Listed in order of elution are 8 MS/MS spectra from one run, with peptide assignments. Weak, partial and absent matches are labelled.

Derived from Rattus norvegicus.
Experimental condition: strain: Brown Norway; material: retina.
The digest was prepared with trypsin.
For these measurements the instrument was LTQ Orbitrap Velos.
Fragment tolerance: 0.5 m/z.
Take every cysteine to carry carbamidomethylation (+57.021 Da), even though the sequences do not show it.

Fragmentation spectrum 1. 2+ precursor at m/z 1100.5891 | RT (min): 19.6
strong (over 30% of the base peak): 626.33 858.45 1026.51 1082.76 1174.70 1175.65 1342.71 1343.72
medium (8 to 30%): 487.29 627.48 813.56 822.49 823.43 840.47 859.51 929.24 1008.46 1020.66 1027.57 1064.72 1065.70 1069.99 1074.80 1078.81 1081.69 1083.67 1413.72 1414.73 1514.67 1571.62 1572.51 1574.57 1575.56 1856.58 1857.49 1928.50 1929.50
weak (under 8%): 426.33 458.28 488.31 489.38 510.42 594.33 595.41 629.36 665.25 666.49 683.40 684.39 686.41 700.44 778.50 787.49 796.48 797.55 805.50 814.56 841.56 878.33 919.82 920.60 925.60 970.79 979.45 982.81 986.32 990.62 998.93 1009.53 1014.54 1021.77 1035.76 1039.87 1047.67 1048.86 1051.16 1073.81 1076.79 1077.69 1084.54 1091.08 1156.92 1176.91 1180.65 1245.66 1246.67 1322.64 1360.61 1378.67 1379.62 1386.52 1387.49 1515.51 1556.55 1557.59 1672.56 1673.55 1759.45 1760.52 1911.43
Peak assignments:
- 458.28: y(4)
- 626.33: y(6)
- 627.48: y(6) M+1
- 629.36: b(7)
- 686.41: b(8)
- 787.49: b(9)
- 805.50: y(8)-NH3
- 822.49: y(8)
- 823.43: y(8) M+1
- 840.47: b(10)-H2O
- 841.56: b(10)-H2O M+1
- 858.45: b(10)
- 859.51: b(10) M+1
- 929.24: y(20)²⁺
- 979.45: y(21)²⁺
- 1008.46: b(12)-H2O
- 1020.66: y(10)
- 1021.77: y(10) M+1
- 1026.51: b(12)
- 1027.57: b(12) M+1
- 1077.69: y(11)
- 1174.70: y(12)
- 1175.65: y(12) M+1
- 1180.65: b(14)
- 1245.66: y(13)
- 1342.71: y(14)
- 1343.72: y(14) M+1
- 1360.61: b(16)-H2O
- 1378.67: b(16)
- 1379.62: b(16) M+1
- 1413.72: y(15)
- 1414.73: y(15) M+1
- 1514.67: y(16)
- 1515.51: y(16) M+1
Proposed peptide: GKGTPSTGTAPAPGPTPVPASVPR
Certainty: very high, 99%
Monoisotopic mass: 2199.1648 Da
Protein match: Beta-crystallin B1 (Crybb1, P02523)

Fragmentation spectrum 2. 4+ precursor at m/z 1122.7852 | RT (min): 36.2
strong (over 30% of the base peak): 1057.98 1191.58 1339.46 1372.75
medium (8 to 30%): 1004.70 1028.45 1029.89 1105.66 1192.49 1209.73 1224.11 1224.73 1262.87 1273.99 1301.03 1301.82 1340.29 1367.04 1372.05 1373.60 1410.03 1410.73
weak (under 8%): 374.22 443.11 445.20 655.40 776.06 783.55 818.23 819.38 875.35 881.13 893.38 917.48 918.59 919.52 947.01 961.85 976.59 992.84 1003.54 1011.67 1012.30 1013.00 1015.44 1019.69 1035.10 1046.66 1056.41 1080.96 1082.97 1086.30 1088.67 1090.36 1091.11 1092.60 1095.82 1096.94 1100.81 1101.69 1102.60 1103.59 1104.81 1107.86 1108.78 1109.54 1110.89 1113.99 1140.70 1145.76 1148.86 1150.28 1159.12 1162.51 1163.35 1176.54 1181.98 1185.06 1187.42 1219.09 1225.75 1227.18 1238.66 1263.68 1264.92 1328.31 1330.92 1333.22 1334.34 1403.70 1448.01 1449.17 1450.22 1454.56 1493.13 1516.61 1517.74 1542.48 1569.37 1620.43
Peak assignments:
- 374.22: b(3)
- 655.40: y(5)
- 818.23: b(7)
- 917.48: b(8)
- 1003.54: y(8)
- 1102.60: y(9)
- 1224.11: y(32)³⁺
- 1273.99: y(22)²⁺
- 1301.03: y(34)³⁺
- 1339.46: y(35)³⁺
- 1372.05: y(36)³⁺
- 1620.43: y(28)²⁺
Proposed peptide: MEIVDDDVPSFHAHGYQEKVSSVRVQSGTWVGYQYPGYR at M+1
Certainty: moderate, 75%
Runners-up: MEIVDDDVPSFHAHGYQEKVSSVRVQ(+0.98)SGTWVGYQYPGYR, very low, 5%
Protein match: Beta-crystallin B2 (Crybb2, P62697)

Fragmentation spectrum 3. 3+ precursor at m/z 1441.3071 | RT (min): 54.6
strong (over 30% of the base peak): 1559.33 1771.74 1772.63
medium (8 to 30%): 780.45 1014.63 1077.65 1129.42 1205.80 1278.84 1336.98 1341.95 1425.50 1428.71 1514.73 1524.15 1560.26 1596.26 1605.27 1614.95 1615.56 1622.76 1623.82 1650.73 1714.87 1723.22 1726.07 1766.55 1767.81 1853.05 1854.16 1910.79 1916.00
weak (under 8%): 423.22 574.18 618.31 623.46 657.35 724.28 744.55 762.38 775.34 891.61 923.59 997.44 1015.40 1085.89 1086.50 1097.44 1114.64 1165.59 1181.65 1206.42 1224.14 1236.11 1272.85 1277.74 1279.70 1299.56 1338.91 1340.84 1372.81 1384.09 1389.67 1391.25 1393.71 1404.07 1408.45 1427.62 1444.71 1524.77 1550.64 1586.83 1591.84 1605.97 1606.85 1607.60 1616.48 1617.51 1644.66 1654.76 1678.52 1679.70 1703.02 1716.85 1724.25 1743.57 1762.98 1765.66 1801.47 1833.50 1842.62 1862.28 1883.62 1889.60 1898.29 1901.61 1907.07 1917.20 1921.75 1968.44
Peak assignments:
- 762.38: b(7)-H2O
- 780.45: b(7)
- 1014.63: y(8)
- 1077.65: b(10)
- 1205.80: b(11)
- 1336.98: y(24)²⁺
- 1341.95: y(36)³⁺
- 1389.67: b(13)-H2O
- 1427.62: y(12)
- 1514.73: y(13)
- 1524.15: y(27)²⁺
- 1559.33: y(28)²⁺
- 1596.26: b(30)-H2O²⁺
- 1605.27: b(30)²⁺
- 1650.73: b(15)
- 1723.22: y(31)²⁺
- 1771.74: y(32)²⁺
- 1842.62: b(34)²⁺
- 1910.79: y(34)²⁺
- 1916.00: b(35)²⁺
- 1968.44: y(35)²⁺
Proposed peptide: GELSDDYPSLQAMGWDGTEVGSFHVQ(+0.98)SGAWVCSQFPGYR
Certainty: moderate, 80%

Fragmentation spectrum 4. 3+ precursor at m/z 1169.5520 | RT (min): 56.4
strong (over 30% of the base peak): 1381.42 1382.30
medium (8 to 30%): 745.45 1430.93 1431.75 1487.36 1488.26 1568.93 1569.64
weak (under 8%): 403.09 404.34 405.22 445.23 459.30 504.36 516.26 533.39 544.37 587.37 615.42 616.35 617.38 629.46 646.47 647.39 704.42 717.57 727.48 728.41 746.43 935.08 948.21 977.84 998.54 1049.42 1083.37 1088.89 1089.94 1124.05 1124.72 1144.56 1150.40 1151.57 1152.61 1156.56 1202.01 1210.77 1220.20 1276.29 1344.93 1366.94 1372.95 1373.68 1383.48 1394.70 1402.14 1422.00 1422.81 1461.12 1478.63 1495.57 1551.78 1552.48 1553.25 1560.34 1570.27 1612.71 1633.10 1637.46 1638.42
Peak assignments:
- 516.26: b(5)-NH3
- 646.47: b(6)
- 647.39: b(6) M+1
- 704.42: y(5)
- 727.48: b(7)-H2O
- 745.45: b(7)
- 746.43: b(7) M+1
- 1049.42: y(8)
- 1220.20: y(20)²⁺
- 1381.42: y(23)²⁺
- 1430.93: y(24)²⁺
- 1552.48: b(27)²⁺
- 1560.34: y(26)-H2O²⁺
- 1568.93: y(26)²⁺
- 1633.10: y(27)²⁺
Proposed peptide: GALQYLVPILTQTLTKQDEN(+0.98)DDDDDWNPCK
Certainty: moderate, 65%
Runners-up: GALQYLVPILTQTLTKQDENDDDDDWNPCK at M+1, very low, 25%; GALQYLVPILTQTLTKQ(+0.98)DENDDDDDWNPCK, very low, 5%
Protein match: Importin subunit beta-1 (Kpnb1, P52296)

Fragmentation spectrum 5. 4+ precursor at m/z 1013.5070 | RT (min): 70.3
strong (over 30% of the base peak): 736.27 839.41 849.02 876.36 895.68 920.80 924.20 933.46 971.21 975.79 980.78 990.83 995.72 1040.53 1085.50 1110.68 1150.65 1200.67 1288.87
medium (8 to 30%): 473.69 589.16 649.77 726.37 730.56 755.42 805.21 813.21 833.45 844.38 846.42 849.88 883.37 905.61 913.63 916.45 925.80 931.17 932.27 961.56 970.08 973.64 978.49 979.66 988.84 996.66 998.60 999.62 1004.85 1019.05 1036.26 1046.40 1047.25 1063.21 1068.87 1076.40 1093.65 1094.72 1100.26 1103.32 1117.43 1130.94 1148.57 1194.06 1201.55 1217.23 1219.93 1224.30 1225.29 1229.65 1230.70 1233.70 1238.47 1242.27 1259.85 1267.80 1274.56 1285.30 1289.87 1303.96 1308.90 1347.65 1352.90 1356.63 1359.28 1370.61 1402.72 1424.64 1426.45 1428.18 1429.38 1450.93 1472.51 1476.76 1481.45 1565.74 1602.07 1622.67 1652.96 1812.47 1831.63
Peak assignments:
- 833.45: y(7)-H2O
- 844.38: b(8)
- 876.36: b(15)²⁺
- 895.68: y(16)²⁺
- 924.20: y(17)²⁺
- 980.78: y(18)²⁺
- 995.72: b(27)³⁺
- 1046.40: b(18)²⁺
- 1085.50: b(10)
- 1103.32: b(19)²⁺
- 1150.65: y(21)²⁺
- 1200.67: b(11)
- 1201.55: b(11) M+1
- 1224.30: y(22)²⁺
- 1288.87: y(23)²⁺
- 1308.90: b(24)²⁺
- 1347.65: b(12)
- 1352.90: y(24)²⁺
- 1426.45: y(25)²⁺
Proposed peptide: KLDLN(+0.98)SDGQLDFQEFLNLIGGLAIACHESFLQTSQK
Certainty: low, 50%
Runners-up: KLDLNSDGQ(+0.98)LDFQEFLNLIGGLAIACHESFLQTSQK, very low, 15%

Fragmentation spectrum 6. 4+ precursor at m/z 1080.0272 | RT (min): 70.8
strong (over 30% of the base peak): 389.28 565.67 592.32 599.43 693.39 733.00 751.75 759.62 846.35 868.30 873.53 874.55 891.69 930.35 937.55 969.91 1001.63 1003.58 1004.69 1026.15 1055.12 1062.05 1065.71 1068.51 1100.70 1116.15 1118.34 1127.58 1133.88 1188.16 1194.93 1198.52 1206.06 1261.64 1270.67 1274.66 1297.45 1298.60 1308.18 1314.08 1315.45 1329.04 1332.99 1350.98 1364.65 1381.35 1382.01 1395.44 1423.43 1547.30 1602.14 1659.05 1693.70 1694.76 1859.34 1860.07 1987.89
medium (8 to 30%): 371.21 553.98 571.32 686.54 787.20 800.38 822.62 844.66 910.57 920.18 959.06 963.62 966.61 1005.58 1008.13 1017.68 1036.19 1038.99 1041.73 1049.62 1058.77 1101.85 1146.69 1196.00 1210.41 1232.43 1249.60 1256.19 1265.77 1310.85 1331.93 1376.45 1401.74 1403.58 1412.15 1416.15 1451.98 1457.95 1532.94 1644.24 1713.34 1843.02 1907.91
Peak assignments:
- 371.21: y(3)-H2O
- 389.28: y(3)
- 599.43: y(5)
- 759.62: y(6)
- 873.53: y(7)
- 874.55: y(7) M+1
- 1001.63: y(8)
- 1041.73: y(18)²⁺
- 1331.93: b(23)²⁺
- 1381.35: b(24)²⁺
- 1457.95: y(12)
- 1532.94: b(13)
- 1659.05: b(29)²⁺
- 1843.02: b(16)-NH3
- 1860.07: b(32)²⁺ or b(16)
Proposed peptide: FLGPEIFFHPEFAN(+0.98)PDFTQPISEVVDEVIQNCPIDVR
Certainty: low, 50%
Runners-up: FLGPEIFFHPEFANPDFTQ(+0.98)PISEVVDEVIQNCPIDVR, very low, 25%

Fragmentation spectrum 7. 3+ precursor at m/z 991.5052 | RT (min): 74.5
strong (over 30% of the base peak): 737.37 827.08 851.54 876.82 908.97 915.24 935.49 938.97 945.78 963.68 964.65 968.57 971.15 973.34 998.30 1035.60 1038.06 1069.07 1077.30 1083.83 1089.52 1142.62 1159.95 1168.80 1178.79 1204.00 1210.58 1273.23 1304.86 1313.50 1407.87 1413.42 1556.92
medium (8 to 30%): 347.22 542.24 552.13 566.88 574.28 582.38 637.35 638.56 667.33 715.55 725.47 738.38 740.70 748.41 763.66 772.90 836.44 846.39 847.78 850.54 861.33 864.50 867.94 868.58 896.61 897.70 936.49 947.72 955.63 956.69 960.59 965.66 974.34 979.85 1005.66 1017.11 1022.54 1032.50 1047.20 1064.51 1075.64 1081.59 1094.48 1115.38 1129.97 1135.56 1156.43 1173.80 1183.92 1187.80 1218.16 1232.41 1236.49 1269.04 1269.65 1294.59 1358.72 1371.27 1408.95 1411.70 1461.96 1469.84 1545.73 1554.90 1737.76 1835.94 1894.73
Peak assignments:
- 347.22: y(3)
- 715.55: b(13)-H2O²⁺
- 836.44: y(7)
- 897.70: y(16)²⁺
- 935.49: y(8)
- 945.78: b(17)²⁺
- 1064.51: y(9)-H2O
- 1178.79: b(10)
- 1294.59: y(11)-H2O
- 1313.50: b(23)²⁺
- 1358.72: b(12)-H2O
- 1411.70: y(12)
- 1413.42: b(25)²⁺
Proposed peptide: AKYVMDVEEITPAIVETFVNDFLAEK at M+1
Certainty: high, 85%
Monoisotopic mass: 2970.4936 Da
Protein match: Nucleoredoxin (Nxn, A0A8I6A4C2)

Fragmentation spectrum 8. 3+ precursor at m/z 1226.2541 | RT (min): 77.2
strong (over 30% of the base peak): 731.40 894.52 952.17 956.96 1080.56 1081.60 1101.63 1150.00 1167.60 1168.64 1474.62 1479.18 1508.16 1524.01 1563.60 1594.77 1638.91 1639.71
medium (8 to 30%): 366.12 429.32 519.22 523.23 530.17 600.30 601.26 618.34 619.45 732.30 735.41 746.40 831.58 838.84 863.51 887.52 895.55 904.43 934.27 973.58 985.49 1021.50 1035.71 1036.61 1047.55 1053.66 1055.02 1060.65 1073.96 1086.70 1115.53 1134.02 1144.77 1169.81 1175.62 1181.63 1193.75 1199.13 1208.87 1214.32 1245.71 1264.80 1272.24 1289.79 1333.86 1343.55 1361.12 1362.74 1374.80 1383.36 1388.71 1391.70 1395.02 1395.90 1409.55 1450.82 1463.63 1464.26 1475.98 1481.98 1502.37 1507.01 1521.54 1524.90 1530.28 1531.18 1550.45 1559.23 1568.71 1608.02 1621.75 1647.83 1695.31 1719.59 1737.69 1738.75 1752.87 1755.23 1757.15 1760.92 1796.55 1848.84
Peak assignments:
- 600.30: y(5)-H2O
- 618.34: y(5)
- 619.45: y(5) M+1
- 731.40: y(6)
- 732.30: y(6) M+1
- 894.52: y(7)
- 895.55: y(7) M+1
- 1080.56: y(8)
- 1081.60: y(8) M+1
- 1101.63: y(18)²⁺
- 1115.53: b(9)
- 1167.60: y(9)
- 1289.79: b(22)-H2O²⁺
- 1391.70: b(23)²⁺
- 1464.26: b(24)-H2O²⁺
- 1474.62: b(12)
- 1524.01: y(25)²⁺
- 1621.75: y(13)-NH3
- 1638.91: y(13)
- 1639.71: y(13) M+1
- 1752.87: b(14)
Proposed peptide: EKEENIDQEFVLMFSVVDENLSWYLEDNIK at M+1
Certainty: low, 50%
Runners-up: EKEENIDQEFVLMFSVVDEN(+0.98)LSWYLEDNIK, low, 45%
Protein match: Ceruloplasmin (Cp, P13635)